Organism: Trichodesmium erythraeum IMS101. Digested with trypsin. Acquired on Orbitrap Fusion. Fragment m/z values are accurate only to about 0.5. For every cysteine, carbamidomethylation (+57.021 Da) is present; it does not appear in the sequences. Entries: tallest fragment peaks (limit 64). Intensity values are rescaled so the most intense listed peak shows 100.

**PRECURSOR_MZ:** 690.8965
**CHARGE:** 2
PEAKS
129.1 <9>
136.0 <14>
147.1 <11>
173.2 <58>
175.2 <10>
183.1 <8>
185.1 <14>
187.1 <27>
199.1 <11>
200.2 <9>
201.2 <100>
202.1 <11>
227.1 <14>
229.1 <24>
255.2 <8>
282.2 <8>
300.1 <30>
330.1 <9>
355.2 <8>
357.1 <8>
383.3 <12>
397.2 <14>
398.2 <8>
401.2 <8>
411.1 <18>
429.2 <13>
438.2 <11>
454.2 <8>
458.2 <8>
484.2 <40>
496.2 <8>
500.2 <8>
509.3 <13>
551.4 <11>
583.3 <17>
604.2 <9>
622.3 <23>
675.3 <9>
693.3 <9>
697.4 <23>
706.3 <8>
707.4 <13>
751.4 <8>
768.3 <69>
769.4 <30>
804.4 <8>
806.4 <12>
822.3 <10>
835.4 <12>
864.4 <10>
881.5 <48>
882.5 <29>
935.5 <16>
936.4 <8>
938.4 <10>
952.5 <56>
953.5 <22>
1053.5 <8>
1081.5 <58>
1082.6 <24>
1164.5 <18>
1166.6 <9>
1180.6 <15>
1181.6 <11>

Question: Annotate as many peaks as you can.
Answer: y1 (147.1); y3 (397.2); y4 (484.2); y5 (583.3); y6 (697.4); y7 (768.3); y8 (881.5); y9 (952.5); y10 (1081.5); y11 (1180.6); b2 (201.2); b3 (300.1); b4 (429.2); b5 (500.2); y1-H2O (129.1); y7-NH3 (751.4); y9-NH3 (935.5); b2-H2O (183.1); b3-H2O (282.2); b4-H2O (411.1); a2 (173.2); a4 (401.2); y7 13C (769.4); y8 13C (882.5); y9-NH3 13C (936.4); y9 13C (953.5); y10 13C (1082.6); y11 13C (1181.6)

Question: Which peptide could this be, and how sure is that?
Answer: SLVEALANVSHIK
Confidence: 99%

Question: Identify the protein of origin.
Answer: DUF561 domain-containing protein (Tery_4571, Q10W27), residues 234 to 246.

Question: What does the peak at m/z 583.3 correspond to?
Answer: The ion y5 gives the peak at m/z 583.3; it corresponds to the last 5 residues (VSHIK), charge 1+.

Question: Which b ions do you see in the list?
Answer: b2, b3, b4 and b5.